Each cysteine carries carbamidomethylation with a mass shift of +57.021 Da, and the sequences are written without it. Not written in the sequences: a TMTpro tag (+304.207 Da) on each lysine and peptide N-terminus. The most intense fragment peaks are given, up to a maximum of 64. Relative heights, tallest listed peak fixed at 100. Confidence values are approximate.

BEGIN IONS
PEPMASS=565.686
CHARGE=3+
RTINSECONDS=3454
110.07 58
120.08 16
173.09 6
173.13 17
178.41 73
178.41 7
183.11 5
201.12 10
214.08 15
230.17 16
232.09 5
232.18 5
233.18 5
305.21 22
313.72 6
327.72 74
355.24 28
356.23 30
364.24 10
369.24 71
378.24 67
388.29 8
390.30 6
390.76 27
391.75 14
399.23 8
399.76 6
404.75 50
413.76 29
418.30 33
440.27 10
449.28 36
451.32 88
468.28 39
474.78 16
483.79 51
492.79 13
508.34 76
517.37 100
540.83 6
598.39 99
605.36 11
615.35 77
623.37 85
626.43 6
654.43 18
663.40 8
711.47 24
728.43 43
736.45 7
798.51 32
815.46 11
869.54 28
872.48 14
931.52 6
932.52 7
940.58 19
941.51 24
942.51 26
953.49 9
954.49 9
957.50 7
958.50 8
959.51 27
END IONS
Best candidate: LVHTAASLFK
ID confidence: confident, 99%
Mods: only the fixed ones | Molecular formula: C67[13C]14H133N15[15N]4O19 | Calculated mass: 1694.0376 Da | Intensity explained: 56% | Cleavages seen: 9 of 9 | Taxon: Homo sapiens | Neutral mass: 1694.036 Da | Peptide ends: one end was not made by the enzyme | Order taken from the database: none
Fragment matches:
451.32  y1
598.39  y2
711.47  y3
798.51  y4
869.54  y5
940.58  y6
418.30  b1
517.37  b2
654.43  b3
327.72  b3(2+)
378.24  b4(2+)
413.76  b5(2+)
449.28  b6(2+)
492.79  b7(2+)
369.24  b4-18(2+)
404.75  b5-18(2+)
440.27  b6-18(2+)
483.79  b7-18(2+)
390.30  a1
626.43  a3
173.09  int TA
173.13  int SL-28
183.11  int SL-18
201.12  int SL
110.07  immonium H
120.08  immonium F
305.21  whole tag

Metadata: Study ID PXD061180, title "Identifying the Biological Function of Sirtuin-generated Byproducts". Organism: Homo sapiens. Recorded for this sample: strain: HCT116; material: cell lysate; extract: soluble fraction after 48-58 °C heat gradient; multiplexed treatments: water control, O-acetyl-ADP-ribose, ADP-ribose, nicotinamide, NAD, AMP (1 mM each). The proteins underwent trypsin digestion. Mass spectrometer Orbitrap Fusion Lumos, fragmentation HCD.